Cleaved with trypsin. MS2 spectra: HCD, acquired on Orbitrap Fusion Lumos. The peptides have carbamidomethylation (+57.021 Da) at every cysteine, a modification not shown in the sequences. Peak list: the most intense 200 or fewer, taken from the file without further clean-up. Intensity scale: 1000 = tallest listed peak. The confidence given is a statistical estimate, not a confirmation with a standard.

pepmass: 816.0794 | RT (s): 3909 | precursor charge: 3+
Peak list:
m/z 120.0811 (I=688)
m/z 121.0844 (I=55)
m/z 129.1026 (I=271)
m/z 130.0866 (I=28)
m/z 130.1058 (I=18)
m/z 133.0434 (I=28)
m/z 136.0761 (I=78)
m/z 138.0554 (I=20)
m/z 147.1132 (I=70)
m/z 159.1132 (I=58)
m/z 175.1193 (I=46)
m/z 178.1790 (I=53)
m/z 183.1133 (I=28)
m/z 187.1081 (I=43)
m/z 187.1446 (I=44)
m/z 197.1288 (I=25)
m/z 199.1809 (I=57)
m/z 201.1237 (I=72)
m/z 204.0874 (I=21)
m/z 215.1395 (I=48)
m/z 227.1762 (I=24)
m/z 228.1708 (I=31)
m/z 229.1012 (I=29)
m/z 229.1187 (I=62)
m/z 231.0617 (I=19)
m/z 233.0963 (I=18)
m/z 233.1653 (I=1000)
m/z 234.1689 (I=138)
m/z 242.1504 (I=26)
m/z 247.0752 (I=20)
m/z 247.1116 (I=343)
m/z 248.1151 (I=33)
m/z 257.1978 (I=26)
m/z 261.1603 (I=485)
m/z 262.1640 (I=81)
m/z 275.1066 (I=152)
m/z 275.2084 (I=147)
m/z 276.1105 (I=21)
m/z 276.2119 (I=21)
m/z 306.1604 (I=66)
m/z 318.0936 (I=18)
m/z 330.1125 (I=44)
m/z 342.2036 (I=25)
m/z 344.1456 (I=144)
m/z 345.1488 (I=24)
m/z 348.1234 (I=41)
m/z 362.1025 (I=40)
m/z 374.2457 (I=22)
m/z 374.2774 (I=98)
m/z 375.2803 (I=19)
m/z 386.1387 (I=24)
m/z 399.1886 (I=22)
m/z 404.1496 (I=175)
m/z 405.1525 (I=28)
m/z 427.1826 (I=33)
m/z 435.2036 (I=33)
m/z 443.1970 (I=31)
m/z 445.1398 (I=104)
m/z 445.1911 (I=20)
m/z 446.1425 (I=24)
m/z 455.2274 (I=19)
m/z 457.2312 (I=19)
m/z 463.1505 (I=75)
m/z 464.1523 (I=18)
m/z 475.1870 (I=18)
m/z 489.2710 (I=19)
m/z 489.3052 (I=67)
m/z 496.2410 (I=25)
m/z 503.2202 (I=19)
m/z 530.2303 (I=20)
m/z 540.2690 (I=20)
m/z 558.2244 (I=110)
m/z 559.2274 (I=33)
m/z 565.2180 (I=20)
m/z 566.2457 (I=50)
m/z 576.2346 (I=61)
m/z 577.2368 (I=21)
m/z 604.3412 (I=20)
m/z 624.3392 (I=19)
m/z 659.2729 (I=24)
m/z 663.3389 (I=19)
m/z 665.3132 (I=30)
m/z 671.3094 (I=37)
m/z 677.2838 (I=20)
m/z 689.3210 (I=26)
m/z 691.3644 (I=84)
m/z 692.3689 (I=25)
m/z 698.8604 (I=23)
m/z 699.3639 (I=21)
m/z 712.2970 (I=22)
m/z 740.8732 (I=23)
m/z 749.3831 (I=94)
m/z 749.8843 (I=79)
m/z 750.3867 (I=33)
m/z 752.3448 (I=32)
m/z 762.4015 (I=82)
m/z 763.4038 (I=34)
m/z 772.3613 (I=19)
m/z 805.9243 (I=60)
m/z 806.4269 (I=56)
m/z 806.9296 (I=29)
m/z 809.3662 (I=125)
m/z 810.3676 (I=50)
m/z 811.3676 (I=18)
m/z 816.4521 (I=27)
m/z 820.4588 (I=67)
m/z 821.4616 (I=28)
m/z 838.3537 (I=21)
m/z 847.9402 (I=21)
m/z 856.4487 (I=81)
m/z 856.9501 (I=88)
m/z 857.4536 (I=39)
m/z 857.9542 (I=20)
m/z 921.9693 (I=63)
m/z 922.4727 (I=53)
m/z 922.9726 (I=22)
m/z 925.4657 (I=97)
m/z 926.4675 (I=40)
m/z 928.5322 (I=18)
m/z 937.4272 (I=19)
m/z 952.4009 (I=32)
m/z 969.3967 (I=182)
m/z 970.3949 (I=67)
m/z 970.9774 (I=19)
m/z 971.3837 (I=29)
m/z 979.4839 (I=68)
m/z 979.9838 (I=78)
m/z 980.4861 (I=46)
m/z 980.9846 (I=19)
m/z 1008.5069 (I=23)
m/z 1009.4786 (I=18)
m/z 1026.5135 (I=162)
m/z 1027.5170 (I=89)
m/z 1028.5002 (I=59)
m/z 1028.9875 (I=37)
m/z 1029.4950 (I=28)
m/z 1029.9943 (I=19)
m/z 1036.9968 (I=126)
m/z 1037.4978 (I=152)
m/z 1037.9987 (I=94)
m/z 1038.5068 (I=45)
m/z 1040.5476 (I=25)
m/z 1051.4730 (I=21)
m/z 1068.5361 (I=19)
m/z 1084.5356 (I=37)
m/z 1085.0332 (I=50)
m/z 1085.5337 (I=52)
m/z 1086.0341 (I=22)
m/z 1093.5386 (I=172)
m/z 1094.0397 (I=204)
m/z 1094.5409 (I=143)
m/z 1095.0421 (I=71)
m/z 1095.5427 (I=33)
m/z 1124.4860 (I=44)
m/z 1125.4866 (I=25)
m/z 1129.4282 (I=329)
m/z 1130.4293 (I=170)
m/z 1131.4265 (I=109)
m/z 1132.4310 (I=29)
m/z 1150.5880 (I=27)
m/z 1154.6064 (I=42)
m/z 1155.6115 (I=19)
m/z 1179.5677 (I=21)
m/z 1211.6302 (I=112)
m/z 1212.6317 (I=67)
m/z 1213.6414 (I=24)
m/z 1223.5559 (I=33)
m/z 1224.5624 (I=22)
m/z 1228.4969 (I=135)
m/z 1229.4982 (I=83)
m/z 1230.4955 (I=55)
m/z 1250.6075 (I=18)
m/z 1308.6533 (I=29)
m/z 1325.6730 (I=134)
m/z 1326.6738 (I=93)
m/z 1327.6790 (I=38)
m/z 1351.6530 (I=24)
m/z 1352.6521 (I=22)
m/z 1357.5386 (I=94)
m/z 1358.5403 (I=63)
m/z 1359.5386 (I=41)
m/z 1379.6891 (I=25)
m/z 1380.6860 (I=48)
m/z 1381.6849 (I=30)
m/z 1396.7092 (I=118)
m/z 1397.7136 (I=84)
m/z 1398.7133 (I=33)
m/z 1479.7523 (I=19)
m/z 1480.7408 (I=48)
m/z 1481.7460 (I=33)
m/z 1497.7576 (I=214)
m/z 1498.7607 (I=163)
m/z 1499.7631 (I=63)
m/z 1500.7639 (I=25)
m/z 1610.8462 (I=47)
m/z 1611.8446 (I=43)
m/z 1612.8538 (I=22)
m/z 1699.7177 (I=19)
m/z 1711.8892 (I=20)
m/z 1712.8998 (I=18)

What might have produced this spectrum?
- FLLDDMTITANGKTYASDDVKK, very high, 99%

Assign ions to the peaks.
120.0811 (Imm-F) | 121.0844 (Imm-F M+1) | 129.1026 (y_1-18) | 130.0866 (y_1-17) | 130.1058 (y_1-18 M+1) | 136.0761 (Imm-Y) | 147.1132 (y_1) | 187.1446 (int. TI-28) | 197.1288 (int. TI-18) | 199.1809 (int. LL-28) | 201.1237 (int. LD-28) | 215.1395 (int. TI) | 227.1762 (int. LL) | 228.1708 (int. VK) | 229.1187 (int. LD) | 231.0617 (int. DD) | 233.0963 (int. MT) | 233.1653 (a_2) | 234.1689 (a_2 M+1) | 247.0752 (int. DM) | 257.1978 (y_2-18) | 261.1603 (b_2) | 262.1640 (b_2 M+1) | 275.2084 (y_2) | 276.2119 (y_2 M+1) | 318.0936 (int. SDD) | 330.1125 (int. DMT-18) | 342.2036 (int. LLD) | 344.1456 (int. LDD) | 345.1488 (int. LDD M+1) | 348.1234 (int. DMT) | 362.1025 (int. DDM) | 374.2457 (b_3) | 374.2774 (y_3) | 375.2803 (y_3 M+1) | 457.2312 (int. LLDD) | 463.1505 (int. DDMT) | 464.1523 (int. DDMT M+1) | 475.1870 (int. LDDM) | 489.2710 (b_4) | 489.3052 (y_4) | 663.3389 (y_12^2+) | 691.3644 (y_6) | 692.3689 (y_6 M+1) | 698.8604 (y_13^2+) | 699.3639 (y_13^2+ M+1) | 740.8732 (y_14-17^2+) | 749.3831 (y_14^2+) | 749.8843 (y_14^2+ M+1) | 750.3867 (y_14^2+ M+2) | 762.4015 (y_7) | 763.4038 (y_7 M+1) | 805.9243 (y_15^2+) | 806.4269 (y_15^2+ M+1) | 806.9296 (y_15^2+ M+2) | 847.9402 (y_16-17^2+) | 856.4487 (y_16^2+) | 856.9501 (y_16^2+ M+1) | 857.4536 (y_16^2+ M+2) | 857.9542 (y_16^2+ M+3) | 921.9693 (y_17^2+) | 922.4727 (y_17^2+ M+1) | 922.9726 (y_17^2+ M+2) | 925.4657 (y_8) | 926.4675 (y_8 M+1) | 970.9774 (y_18-17^2+) | 979.4839 (y_18^2+) | 979.9838 (y_18^2+ M+1) | 980.4861 (y_18^2+ M+2) | 980.9846 (y_18^2+ M+3) | 1008.5069 (y_9-18) | 1009.4786 (y_9-17) | 1026.5135 (y_9) | 1027.5170 (y_9 M+1) | 1084.5356 (y_20-18^2+) | 1085.0332 (y_20-18^2+ M+1) | 1085.5337 (y_20-18^2+ M+2) | 1086.0341 (y_20-18^2+ M+3) | 1093.5386 (y_20^2+) | 1094.0397 (y_20^2+ M+1) | 1094.5409 (y_20^2+ M+2) | 1095.0421 (y_20^2+ M+3) | 1154.6064 (y_10) | 1155.6115 (y_10 M+1) | 1211.6302 (y_11) | 1212.6317 (y_11 M+1) | 1213.6414 (y_11 M+2) | 1308.6533 (y_12-17) | 1325.6730 (y_12) | 1326.6738 (y_12 M+1) | 1327.6790 (y_12 M+2) | 1379.6891 (y_13-17) | 1396.7092 (y_13) | 1397.7136 (y_13 M+1) | 1398.7133 (y_13 M+2) | 1479.7523 (y_14-18) | 1480.7408 (y_14-17) | 1481.7460 (y_14-17 M+1) | 1497.7576 (y_14) | 1498.7607 (y_14 M+1) | 1499.7631 (y_14 M+2) | 1500.7639 (y_14 M+3) | 1610.8462 (y_15) | 1611.8446 (y_15 M+1) | 1612.8538 (y_15 M+2) | 1711.8892 (y_16) | 1712.8998 (y_16 M+1)